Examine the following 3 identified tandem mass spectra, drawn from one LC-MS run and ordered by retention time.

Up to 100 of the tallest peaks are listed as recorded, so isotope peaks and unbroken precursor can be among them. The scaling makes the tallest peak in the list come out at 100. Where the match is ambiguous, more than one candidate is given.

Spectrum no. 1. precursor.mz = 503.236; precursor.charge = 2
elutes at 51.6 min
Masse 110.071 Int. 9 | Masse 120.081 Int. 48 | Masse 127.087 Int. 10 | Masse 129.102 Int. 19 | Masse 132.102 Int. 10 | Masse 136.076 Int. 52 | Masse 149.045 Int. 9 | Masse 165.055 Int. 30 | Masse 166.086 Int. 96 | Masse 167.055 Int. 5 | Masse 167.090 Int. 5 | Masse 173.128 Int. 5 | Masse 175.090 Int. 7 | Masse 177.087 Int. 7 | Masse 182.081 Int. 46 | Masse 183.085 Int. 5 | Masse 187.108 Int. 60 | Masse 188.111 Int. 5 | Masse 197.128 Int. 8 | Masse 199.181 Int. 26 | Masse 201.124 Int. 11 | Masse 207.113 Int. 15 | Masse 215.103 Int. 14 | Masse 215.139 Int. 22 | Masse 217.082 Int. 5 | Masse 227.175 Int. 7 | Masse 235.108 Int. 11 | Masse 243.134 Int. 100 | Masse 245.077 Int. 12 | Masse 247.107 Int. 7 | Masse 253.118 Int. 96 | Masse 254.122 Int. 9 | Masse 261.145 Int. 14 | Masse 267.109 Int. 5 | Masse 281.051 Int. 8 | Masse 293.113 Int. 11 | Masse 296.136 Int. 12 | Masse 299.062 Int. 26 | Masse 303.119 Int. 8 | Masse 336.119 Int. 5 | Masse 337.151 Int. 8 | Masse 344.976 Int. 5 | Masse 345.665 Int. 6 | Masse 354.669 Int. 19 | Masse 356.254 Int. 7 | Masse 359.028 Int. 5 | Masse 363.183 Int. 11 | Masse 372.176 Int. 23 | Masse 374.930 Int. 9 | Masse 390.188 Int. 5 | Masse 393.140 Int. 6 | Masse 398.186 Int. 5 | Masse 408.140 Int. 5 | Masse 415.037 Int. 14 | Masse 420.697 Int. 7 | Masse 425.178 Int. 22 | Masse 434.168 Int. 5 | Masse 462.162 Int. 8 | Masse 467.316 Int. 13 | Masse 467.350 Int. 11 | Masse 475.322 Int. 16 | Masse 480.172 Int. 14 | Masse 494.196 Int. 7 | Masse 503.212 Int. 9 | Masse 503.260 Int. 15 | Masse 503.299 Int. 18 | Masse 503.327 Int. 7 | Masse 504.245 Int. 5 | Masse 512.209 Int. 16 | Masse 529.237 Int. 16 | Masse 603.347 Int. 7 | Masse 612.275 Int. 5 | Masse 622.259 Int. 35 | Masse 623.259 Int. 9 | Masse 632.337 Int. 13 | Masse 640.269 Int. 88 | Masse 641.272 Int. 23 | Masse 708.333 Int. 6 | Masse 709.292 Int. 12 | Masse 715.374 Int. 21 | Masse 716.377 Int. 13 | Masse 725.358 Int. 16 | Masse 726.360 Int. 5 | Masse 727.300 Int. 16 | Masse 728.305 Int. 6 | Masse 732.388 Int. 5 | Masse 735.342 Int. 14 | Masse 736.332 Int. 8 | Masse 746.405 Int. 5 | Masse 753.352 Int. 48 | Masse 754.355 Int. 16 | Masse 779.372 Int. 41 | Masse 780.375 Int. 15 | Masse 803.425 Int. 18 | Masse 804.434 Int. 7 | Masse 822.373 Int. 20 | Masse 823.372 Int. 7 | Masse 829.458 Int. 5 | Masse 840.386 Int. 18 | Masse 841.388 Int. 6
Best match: GTHESQISF
Estimated probability: 99%
Chemical formula: C43H64N12O16
Backbone bonds with an ion: 6 of 8
Species: Homo sapiens
Assigned peaks: 253.12 y2, 166.09 y1, 640.27 b6, 753.35 b7, 120.08 imm F, 622.26 b6-H2O, 641.27 b6 isotope, 425.18 b4, 822.37 b8-H2O, 840.39 b8, 754.36 b7 isotope, 512.21 b5, 725.36 a7, 735.34 b7-H2O, 296.14 b3, 235.11 y2-H2O, 254.12 y2 isotope, 110.07 imm H, 623.26 b6-H2O isotope, 736.33 b7-NH3, 420.70 b8 2+, 494.20 b5-H2O, 823.37 b8-H2O isotope, 841.39 b8 isotope, 612.28 a6, 167.09 y1 isotope, 726.36 a7 isotope

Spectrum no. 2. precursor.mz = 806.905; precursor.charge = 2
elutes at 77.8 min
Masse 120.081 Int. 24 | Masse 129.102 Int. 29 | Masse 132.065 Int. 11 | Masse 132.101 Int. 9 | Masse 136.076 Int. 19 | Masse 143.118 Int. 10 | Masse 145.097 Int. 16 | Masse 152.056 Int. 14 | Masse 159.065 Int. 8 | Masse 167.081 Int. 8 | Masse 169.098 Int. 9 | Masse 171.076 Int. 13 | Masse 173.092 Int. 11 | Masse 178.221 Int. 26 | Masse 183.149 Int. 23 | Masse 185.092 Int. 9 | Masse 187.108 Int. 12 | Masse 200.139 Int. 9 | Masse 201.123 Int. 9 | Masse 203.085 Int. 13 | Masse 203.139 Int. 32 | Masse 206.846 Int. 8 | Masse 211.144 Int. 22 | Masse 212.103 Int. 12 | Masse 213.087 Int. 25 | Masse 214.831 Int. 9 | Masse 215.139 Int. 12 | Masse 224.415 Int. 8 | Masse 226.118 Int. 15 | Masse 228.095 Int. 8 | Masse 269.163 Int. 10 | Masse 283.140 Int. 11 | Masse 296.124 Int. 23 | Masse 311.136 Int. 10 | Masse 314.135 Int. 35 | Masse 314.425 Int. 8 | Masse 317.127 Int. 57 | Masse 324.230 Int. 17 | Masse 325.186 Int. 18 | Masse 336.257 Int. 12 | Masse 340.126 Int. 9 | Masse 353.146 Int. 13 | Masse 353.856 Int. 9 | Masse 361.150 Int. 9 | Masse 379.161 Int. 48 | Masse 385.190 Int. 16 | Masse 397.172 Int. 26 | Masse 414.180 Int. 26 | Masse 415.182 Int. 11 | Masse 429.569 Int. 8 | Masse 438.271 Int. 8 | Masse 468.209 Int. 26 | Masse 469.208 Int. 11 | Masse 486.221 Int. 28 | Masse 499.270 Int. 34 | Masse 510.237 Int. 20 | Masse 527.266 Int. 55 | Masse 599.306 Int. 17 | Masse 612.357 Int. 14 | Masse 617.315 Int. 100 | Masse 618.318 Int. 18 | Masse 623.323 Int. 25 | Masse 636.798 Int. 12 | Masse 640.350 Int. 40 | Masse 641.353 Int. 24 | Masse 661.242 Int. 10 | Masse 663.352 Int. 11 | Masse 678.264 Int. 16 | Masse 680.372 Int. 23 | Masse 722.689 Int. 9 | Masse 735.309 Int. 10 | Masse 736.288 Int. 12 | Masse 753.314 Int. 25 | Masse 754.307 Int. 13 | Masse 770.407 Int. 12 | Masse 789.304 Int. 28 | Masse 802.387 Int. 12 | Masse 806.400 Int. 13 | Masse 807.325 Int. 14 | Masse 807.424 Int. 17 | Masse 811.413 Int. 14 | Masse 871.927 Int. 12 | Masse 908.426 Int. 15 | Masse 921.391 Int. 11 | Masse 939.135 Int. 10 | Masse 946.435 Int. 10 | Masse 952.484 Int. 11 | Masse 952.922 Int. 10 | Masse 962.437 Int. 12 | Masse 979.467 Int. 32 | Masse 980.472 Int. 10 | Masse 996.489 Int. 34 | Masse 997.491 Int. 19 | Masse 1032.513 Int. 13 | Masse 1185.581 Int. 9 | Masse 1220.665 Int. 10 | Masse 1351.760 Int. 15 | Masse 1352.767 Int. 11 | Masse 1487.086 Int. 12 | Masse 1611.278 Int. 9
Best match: MANPIIGNGGAPDTTAL
Estimated probability: 99%
Chemical formula: C68H113N19O24S
Backbone bonds with an ion: 9 of 16
Species: Homo sapiens
Assigned peaks: 617.32 y6, 317.13 b3, 527.27 b5, 640.35 b6, 314.14 int. PDT, 499.27 a5, 996.49 b11, 979.47 b11-NH3, 203.14 y2, 486.22 int. PDTTA, 414.18 b4, 623.32 b6-NH3, 641.35 b6 isotope, 296.12 int. PDT-H2O, 510.24 b5-NH3, 997.49 b11 isotope, 618.32 y6 isotope, 325.19 int. NPI, 324.23 int. PII, 599.31 y6-H2O, 226.12 int. GAP, 908.43 b10-NH3, 811.41 b8, 612.36 a6, 203.09 b2, 802.39 y9, 415.18 int. PDTT, 283.14 int. ANP, 980.47 b11-NH3 isotope, 132.10 y1, 438.27 int. NPII

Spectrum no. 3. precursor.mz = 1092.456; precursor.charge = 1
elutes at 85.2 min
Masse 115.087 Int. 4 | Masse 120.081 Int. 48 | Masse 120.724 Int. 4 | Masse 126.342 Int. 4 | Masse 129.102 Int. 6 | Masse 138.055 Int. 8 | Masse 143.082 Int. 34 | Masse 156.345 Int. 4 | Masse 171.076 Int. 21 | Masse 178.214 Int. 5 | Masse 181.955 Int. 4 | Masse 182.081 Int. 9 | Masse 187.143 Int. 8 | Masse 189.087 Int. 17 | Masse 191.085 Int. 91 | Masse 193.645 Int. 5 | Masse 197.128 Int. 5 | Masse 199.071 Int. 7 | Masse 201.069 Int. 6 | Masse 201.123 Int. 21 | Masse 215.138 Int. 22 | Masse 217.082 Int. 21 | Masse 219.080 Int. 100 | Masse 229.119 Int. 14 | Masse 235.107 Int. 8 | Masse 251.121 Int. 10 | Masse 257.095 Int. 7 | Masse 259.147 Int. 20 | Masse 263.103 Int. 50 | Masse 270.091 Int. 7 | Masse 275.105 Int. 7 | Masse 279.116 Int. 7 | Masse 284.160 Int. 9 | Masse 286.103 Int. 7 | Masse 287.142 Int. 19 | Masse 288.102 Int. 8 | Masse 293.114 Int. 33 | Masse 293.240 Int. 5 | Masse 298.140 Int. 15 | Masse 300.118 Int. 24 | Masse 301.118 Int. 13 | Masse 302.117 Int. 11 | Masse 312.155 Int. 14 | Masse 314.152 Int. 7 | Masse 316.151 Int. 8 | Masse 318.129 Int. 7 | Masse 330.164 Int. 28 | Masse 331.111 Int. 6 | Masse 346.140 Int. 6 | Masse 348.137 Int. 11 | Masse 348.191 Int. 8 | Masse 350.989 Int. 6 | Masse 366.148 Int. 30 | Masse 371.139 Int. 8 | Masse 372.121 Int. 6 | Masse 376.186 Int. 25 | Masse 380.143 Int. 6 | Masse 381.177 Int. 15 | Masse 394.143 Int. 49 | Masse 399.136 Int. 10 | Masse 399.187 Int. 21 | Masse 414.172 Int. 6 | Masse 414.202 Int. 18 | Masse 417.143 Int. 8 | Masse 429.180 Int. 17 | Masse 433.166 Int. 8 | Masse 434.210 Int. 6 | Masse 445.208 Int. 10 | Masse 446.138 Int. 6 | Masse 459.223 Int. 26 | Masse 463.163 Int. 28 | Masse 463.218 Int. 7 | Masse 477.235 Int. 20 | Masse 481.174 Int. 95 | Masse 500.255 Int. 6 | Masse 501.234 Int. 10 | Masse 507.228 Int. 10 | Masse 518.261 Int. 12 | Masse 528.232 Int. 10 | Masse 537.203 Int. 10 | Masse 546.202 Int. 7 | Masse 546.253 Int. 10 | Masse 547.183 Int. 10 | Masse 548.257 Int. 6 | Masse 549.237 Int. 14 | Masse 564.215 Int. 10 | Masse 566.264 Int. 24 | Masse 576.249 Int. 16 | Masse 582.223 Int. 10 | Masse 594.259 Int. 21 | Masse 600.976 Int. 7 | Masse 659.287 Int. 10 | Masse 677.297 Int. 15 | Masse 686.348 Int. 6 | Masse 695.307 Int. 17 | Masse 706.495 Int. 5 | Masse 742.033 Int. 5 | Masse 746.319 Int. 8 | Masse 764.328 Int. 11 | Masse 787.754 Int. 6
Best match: SMFDLTSEY
Estimated probability: 99%
Chemical formula: C48H69N9O18S
Backbone bonds with an ion: 6 of 8
Species: Homo sapiens
Assigned peaks: 219.08 b2, 481.17 b4, 191.09 a2, 394.14 int. MFD, 120.08 imm F, 293.11 y2-H2O, 366.15 b3, 330.16 int. DLT, 463.16 b4-H2O, 376.19 int. FDL, 300.12 int. TSE-H2O, 566.26 a5, 594.26 b5, 477.24 int. FDLT, 695.31 b6, 576.25 b5-H2O, 677.30 b6-H2O, 312.16 int. DLT-H2O, 764.33 b7-H2O, 507.23 int. MFDL, 182.08 y1, 318.13 int. TSE, 380.14 y3-H2O

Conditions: Species sampled: Homo sapiens. Sample details: extract: HLA-I bound peptides (immunoprecipitation). The peptides under study were measured in the absence of a protease digestion step. Instrument: Orbitrap Fusion Lumos, HCD.